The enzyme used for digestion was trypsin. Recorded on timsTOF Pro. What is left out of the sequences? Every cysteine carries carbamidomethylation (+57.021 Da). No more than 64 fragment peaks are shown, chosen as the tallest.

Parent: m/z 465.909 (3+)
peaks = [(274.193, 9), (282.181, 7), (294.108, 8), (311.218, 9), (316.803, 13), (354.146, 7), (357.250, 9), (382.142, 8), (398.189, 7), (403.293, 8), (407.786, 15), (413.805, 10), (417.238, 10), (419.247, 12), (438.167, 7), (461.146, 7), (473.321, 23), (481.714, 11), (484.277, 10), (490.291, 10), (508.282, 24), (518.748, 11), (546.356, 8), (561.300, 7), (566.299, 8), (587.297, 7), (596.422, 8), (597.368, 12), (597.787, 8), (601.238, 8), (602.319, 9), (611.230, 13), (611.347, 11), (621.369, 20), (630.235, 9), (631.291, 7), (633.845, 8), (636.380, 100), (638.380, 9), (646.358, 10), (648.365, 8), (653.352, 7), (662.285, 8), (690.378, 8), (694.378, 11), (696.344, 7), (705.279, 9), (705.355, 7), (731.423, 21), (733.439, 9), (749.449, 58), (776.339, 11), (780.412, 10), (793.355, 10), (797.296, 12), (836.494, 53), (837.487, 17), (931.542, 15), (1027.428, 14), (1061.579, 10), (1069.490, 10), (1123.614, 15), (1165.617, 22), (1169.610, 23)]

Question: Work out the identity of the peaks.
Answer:
mz,ion
473.321,y4
636.380,y5
836.494,y7
1165.617,y10
633.845,y11(2+)
461.146,b4

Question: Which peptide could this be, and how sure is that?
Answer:
  ETDDVSIYAVRK (confidence 98%)

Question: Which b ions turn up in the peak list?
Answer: b4.

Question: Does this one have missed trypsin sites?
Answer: Yes, 1; the enzyme did not cut after R11.